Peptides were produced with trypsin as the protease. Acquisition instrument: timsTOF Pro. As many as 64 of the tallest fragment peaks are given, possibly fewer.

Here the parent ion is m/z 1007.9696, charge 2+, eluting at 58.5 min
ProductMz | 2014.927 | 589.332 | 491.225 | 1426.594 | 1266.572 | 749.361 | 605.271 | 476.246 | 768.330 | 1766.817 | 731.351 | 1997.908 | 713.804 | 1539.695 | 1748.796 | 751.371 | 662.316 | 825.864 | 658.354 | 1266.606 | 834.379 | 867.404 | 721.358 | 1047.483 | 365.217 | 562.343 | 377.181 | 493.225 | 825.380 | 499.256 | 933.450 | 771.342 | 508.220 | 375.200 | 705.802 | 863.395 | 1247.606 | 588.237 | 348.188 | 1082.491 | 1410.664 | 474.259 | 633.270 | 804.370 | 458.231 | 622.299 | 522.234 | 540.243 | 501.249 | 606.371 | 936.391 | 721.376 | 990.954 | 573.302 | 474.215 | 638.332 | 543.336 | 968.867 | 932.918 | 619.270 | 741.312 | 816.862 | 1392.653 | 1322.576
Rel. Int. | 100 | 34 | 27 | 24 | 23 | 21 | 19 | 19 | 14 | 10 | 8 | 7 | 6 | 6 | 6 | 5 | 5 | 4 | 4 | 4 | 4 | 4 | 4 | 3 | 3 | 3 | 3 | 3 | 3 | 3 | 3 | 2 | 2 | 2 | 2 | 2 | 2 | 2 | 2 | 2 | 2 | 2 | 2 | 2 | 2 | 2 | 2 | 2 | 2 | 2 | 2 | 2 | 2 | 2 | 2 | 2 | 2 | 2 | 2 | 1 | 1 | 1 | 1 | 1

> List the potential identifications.
TFVQIC[Carbamidomethyl]PSNTVYNPSC[Carbamidomethyl]K
Chance of being right: 99%

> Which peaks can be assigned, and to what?
b3 = 348.19, internal FVQ = 375.20, internal VYN = 377.18, b4-H2O = 458.23, b4 = 476.25, y4 = 491.23, internal VQIC[Carbamidomethyl] = 501.25, y5-NH3 = 588.24, b5 = 589.33, y5 = 605.27, internal PSNTVY = 662.32, y12^2+ = 713.80, b6-H2O = 731.35, b6 = 749.36, y6 = 768.33, y14-H2O^2+ = 825.38, y14-NH3^2+ = 825.86, y14^2+ = 834.38, y7 = 867.40, b8 = 933.45, b9 = 1047.48, y9 = 1082.49, b11 = 1247.61, y11 = 1266.57, b12-H2O = 1392.65, b12 = 1410.66, y12 = 1426.59, y13 = 1539.70, y15-H2O = 1748.80, y15 = 1766.82, precursor = 2014.93

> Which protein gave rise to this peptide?
chitinase (LOC113094771, A0A6P6P5G7, Carassius auratus), residues 454 to 470; number of other genes with the same peptide: 1.

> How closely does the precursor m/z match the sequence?
A theoretical m/z of 1007.9717 puts the error at -2.1 ppm.